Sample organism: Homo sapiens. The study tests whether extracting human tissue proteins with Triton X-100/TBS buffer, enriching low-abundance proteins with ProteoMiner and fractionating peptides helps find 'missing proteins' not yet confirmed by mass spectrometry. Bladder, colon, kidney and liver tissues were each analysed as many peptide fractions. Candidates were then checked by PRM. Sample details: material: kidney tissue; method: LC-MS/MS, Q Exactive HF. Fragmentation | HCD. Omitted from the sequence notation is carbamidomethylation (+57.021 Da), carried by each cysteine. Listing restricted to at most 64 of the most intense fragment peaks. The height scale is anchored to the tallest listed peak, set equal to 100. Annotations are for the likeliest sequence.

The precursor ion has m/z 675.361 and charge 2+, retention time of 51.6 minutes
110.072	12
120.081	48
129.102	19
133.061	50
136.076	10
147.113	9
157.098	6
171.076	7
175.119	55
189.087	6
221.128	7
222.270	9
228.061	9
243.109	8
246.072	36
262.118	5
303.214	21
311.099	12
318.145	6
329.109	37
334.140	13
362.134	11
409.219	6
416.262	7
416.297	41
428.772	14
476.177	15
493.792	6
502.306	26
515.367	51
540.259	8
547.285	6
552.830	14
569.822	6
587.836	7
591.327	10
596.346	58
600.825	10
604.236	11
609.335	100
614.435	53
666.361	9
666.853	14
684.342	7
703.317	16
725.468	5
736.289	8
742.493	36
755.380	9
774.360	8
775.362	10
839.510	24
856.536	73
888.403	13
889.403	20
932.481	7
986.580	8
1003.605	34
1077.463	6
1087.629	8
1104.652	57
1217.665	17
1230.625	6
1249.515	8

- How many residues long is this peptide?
  Length: 11 residues.

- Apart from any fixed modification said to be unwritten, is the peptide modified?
  Yes, record carbamylation on the N-terminus and deamidation on N1.

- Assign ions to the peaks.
  y7 = 856.54 | y10^2 = 596.35 | y9 = 1104.65 | y1 = 175.12 | y5 = 614.44 | y4 = 515.37 | Imm-F = 120.08 | y3 = 416.30 | b3-18 = 329.11 | b2 = 246.07 | y6 = 742.49 | y8 = 1003.61 | y8^2 = 502.31 | y7-17 = 839.51 | y2 = 303.21 | b4-18 = 476.18 | parent-17^2 = 666.85 | y7^2 = 428.77 | y9^2 = 552.83 | parent-18^2 = 666.36 | b2-18 = 228.06 | y9-17 = 1087.63 | b6 = 736.29 | y8-17 = 986.58 | NQ internal = 243.11 | y10-17^2 = 587.84 | ST-18 internal = 171.08 | ST internal = 189.09 | y8-17^2 = 493.79 | FN internal = 262.12 | y6-17 = 725.47

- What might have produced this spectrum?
  1. [Carbamyl]-N[Deamidated]STFNQVVLKR | high
Looks chimeric with: VGDGMNAYMAYR [z=2] - b2 = 157.10 | y3 = 409.22 | y4 = 540.26 | y6 = 774.36 | y7 = 888.40